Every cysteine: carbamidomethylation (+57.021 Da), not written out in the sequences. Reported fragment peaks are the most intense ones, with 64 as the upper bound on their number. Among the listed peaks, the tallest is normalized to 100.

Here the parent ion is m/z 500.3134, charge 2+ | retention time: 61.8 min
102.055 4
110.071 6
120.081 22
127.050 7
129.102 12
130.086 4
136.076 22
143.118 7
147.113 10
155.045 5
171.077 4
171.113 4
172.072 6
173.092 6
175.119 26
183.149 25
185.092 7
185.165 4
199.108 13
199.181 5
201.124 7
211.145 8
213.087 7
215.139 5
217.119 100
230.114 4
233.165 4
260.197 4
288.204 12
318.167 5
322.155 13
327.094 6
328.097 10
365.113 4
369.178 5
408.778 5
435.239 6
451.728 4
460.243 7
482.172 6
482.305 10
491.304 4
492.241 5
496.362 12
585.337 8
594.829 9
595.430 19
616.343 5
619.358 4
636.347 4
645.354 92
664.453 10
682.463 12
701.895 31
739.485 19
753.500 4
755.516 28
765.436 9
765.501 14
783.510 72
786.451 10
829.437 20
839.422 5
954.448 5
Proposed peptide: RLLIVSTPT
Confidence in the match: 98%
Other candidates: n/a
Formula: C45H82N12O13 | Theoretical neutral mass: 998.6124 Da | Mass error: -0.2 ppm | Protein match: Sushi repeat-containing protein SRPX (SRPX, P78539) | Protein positions: 341-349
Peaks accounted for: 217.119 -> y2, 783.510 -> b7, 755.516 -> a7, 595.430 -> b5, 765.501 -> b7-H2O, 199.108 -> y2-H2O, 682.463 -> b6, 496.362 -> b4, 664.453 -> b6-H2O, 318.167 -> y3, 102.055 -> y1-H2O

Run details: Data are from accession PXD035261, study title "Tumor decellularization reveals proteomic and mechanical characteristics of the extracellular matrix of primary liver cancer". Sample organism: Homo sapiens. The proteins had been digested by trypsin. MS instrument: Orbitrap Fusion Lumos | fragmentation: HCD.